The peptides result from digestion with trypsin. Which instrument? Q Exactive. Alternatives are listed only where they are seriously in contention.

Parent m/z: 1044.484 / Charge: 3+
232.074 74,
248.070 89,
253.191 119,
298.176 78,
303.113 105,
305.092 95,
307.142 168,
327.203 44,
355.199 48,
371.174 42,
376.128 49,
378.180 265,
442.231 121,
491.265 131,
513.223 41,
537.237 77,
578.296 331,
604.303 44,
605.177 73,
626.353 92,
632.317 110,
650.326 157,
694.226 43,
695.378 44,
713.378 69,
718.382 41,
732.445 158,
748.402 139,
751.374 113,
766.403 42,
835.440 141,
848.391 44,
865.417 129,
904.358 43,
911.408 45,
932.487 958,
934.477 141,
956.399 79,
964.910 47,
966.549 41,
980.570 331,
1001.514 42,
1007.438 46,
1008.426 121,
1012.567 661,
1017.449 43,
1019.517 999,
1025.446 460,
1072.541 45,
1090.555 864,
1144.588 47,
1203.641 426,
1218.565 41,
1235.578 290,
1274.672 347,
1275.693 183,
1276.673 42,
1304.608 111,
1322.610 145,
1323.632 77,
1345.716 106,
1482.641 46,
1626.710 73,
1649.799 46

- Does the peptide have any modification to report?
  Yes, as follows: carbamidomethylation on C9, carbamidomethylation on C13, carbamidomethylation on C16 and carbamidomethylation on C29.

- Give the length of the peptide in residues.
  Residue count: 30.

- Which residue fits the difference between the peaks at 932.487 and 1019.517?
  Subtraction gives 87.030, which matches the residue mass of serine (S) (87.032).

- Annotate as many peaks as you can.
  1019.517: y10, 932.487: y9, 1090.555: y11, 1025.446: b9, 1203.641: y12, 1274.672: y13, 578.296: y5, 1235.578: b11, 378.180: y3, 307.142: y2, 650.326: b6, 1322.610: b12, 835.440: y8, 748.402: y7, 491.265: y4, 865.417: b8, 442.231: int PSGLS, 1008.426: b9-NH3, 751.374: b7, 1304.608: b12-H2O, 632.317: b6-H2O, 1345.716: y14, 303.113: int C[+57.0215]AA, 305.092: int SC[+57.0215]G, 248.070: int SC[+57.0215], 956.399: b18-NH3^2, 298.176: int PLS, 537.237: b5, 232.074: int C[+57.0215]A, 1626.710: b15, 376.128: int TNC[+57.0215], 355.199: int PSGL, 964.910: b18^2, 1649.799: y17, 1482.641: b13, 1007.438: b9-H2O, 1072.541: y11-H2O, 327.203: int AALA, 848.391: b8-NH3, 371.174: int C[+57.0215]PL, 1001.514: y10-H2O, 1218.565: b11-NH3, 513.223: b9^2

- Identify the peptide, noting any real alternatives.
  NPSHTLTNC[+57.0215]PLSC[+57.0215]GSC[+57.0215]AALASPSGLSLAC[+57.0215]K (99%)